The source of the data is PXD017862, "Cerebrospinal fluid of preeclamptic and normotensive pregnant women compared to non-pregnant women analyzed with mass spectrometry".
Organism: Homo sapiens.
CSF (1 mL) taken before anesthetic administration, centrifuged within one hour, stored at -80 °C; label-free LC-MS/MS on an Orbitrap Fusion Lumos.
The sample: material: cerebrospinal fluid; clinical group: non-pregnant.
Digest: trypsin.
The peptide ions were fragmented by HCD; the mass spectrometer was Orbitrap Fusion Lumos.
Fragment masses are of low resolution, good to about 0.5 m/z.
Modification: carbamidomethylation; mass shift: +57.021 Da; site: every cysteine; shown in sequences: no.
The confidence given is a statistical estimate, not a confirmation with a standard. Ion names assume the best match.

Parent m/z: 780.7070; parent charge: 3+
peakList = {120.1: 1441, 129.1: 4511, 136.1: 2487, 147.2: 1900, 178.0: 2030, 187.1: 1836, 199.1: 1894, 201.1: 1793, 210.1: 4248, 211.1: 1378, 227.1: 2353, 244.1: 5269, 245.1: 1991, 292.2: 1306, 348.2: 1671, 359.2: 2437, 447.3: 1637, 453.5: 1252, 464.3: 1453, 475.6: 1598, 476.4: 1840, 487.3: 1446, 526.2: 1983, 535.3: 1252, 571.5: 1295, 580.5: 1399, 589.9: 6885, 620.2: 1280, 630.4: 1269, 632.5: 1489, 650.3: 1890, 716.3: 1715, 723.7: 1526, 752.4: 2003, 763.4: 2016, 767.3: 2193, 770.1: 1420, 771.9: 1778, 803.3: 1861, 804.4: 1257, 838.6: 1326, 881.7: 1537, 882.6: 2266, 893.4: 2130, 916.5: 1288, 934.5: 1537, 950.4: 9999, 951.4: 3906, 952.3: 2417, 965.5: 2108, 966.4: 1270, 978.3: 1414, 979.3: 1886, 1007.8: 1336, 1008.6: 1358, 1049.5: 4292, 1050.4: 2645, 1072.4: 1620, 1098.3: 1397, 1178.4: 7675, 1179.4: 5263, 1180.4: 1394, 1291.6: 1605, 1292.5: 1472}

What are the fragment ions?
[(950.4, "y9"), (1178.4, "b12"), (589.9, "b12++"), (244.1, "y4++ or y2-H2O"), (1179.4, "b12 isotope"), (129.1, "y1-H2O"), (1049.5, "y10"), (951.4, "y9 isotope"), (1050.4, "y10 isotope"), (136.1, "imm. Y"), (359.2, "y3"), (893.4, "y8"), (147.2, "y1"), (650.3, "y5"), (803.3, "b9-H2O"), (201.1, "a4"), (447.3, "y8++"), (1291.6, "b13"), (934.5, "b10"), (1292.5, "b13 isotope"), (487.3, "y4"), (120.1, "imm. F"), (630.4, "y12-H2O++")]

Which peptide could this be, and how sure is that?
GGGGFSDKDLEDIVGGGEYKPDK
Confidence: 0.99